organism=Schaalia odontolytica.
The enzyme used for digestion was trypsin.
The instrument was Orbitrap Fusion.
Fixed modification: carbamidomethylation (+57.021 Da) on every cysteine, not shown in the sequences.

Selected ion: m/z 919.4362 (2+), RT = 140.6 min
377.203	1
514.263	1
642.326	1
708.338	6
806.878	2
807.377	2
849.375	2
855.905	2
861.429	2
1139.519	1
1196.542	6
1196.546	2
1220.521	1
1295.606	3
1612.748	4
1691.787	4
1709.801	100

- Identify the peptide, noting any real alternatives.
  GAPPGYVGYDEGGQLTEK (99%)

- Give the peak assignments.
  377.20 y(3), 514.26 internal PPGYV, 642.33 b(7), 806.88 y(15)²⁺, 807.38 y(15)²⁺ iso1, 861.43 y(8), 1139.52 y(10), 1196.54 y(11), 1220.52 b(13), 1295.61 y(12), 1612.75 y(15), 1709.80 y(16)

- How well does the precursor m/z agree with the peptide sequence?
  Theory gives m/z 919.4338; the error is then +2.6 ppm.